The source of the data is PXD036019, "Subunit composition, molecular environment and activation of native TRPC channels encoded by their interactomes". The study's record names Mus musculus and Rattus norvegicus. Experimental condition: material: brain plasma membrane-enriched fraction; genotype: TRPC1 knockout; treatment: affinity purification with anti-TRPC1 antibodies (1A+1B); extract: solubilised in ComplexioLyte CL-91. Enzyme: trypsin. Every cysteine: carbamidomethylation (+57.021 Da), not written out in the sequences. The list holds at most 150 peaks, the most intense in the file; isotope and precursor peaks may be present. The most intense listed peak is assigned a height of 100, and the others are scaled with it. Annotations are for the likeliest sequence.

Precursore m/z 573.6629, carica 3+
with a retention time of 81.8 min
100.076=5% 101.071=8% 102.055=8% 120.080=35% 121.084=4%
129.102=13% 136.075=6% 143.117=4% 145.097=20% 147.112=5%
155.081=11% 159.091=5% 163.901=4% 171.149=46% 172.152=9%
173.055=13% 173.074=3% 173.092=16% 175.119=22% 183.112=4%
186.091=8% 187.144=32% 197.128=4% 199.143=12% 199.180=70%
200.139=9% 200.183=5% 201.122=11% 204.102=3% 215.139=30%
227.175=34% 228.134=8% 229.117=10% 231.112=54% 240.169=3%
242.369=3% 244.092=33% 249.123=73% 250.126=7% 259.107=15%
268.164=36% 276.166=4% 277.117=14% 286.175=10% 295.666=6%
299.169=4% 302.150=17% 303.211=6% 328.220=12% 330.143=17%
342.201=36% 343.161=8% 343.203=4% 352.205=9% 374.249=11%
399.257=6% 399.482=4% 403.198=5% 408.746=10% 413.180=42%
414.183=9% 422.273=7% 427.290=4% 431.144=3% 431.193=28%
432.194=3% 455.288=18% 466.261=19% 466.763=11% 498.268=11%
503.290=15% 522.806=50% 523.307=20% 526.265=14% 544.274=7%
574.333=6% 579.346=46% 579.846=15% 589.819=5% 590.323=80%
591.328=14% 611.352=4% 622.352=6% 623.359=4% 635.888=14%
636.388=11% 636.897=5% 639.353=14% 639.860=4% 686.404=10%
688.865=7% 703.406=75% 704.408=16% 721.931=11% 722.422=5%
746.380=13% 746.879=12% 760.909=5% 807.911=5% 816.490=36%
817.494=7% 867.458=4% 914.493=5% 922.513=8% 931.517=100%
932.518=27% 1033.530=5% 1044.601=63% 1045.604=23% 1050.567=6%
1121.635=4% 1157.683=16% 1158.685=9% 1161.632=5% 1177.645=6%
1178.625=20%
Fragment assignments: 175.12 = y1 +R | 303.21 = y2 +K | 374.25 = y3 +A | 503.29 = y4 +E | 590.32 = y5 +S | 295.67 = y5++ | 703.41 = y6 +L | 352.21 = y6++ | 816.49 = y7 +I | 408.75 = y7++ | 931.52 = y8 +D | 466.26 = y8++ | 1044.60 = y9 +I | 522.81 = y9++ | 1157.68 = y10 +I | 579.35 = y10++ | 635.89 = y11++ +L | 686.40 = y12++ +T | 721.93 = y13++ +A | 277.12 = b2 +EF | 914.49 = y8-NH3 | 259.11 = b2-H2O | 330.14 = b3-H2O | 431.19 = b4-H2O | 544.27 = b5-H2O | 102.06 = a1 | 249.12 = a2 | 145.10 = AT-CO internal | 155.08 = AT-H2O internal | 173.09 = AT internal | 183.11 = LS-H2O internal | 187.14 = TL-CO internal | 197.13 = TL-H2O internal | 199.18 = LI-CO internal | 200.14 = AK internal | 201.12 = LS internal | 215.14 = TL internal | 227.18 = LI internal | 229.12 = ID internal | 268.16 = ATL-H2O internal | 286.18 = ATL internal | 328.22 = TLI internal | 342.20 = IID internal | 399.26 = ATLI internal | 455.29 = LIID internal | 120.08 = imm(F) | 121.08 = imm(F) 13C | 200.18 = LI-CO internal 13C | 250.13 = a2 13C | 343.20 = IID internal 13C | 432.19 = b4-H2O 13C | 466.76 = y8++ 13C | 523.31 = y9++ 13C | 579.85 = y10++ 13C | 591.33 = y5 13C | 636.39 = y11++ 13C | 636.90 = y11++ 13C2 | 704.41 = y6 13C | 722.42 = y13++ 13C | 817.49 = y7 13C | 932.52 = y8 13C | 1045.60 = y9 13C | 1158.69 = y10 13C
Possible identities:
1. EFATLIIDILSEAKR (firm, 99%)
PTMs: none
Formula: C78H131N19O24
Theoretical neutral mass: 1717.9614 Da
Mass error: +3.2 ppm
Cleavages seen: 13 of 14
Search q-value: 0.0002
Measured neutral mass: 1717.967 Da